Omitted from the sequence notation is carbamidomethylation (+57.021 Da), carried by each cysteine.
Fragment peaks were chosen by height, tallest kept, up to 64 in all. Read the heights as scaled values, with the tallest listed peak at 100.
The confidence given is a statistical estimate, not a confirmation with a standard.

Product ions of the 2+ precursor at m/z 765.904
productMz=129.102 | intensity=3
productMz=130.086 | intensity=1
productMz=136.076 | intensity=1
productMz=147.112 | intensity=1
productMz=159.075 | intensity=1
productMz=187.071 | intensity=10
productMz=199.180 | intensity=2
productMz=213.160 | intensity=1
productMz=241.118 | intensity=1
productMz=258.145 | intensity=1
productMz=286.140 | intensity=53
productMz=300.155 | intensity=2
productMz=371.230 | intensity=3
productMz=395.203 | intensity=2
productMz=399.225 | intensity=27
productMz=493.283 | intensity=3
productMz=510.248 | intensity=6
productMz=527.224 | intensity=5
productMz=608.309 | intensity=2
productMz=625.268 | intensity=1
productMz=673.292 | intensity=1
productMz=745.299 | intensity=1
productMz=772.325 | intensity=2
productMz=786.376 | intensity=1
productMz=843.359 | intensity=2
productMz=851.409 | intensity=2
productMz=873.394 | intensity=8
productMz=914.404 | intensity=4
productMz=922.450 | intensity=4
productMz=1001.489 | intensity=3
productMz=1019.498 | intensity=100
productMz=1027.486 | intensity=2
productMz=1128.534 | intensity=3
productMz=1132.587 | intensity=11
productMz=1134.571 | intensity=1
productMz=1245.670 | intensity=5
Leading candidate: DAVLIPAGWDSMKK
Chance of being right: 0.99
Modifications: none | Calculated monoisotopic mass: 1529.7912 Da | Matched intensity: 88% | Order not shown by the fragments: D1-A2, G8-W9, S11-K13
Matched peaks:
  147.112 y1
  493.283 y4
  608.309 y5
  851.409 y7
  922.450 y8
  1019.498 y9
  510.248 y9^2
  1132.587 y10
  1245.670 y11
  187.071 b2
  286.140 b3
  399.225 b4
  129.102 y1-H2O
  130.086 y1-NH3
  1001.489 y9-H2O
  159.075 a2
  258.145 a3
  371.230 a4
  213.160 int VL
  527.224 int PAGWD

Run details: Organisms in this study: Spodoptera frugiperda and Trichoplusia ni. Conditions of this sample: strain: High Five; material: cells; extract: tryptic peptides, high pH reversed-phase prefractionated; method: MaxQuant Andromeda peak list, HCD FTMS. Cleavage enzyme: trypsin. Fragment m/z values are singly charged equivalents where a charge could be assigned, and as recorded otherwise.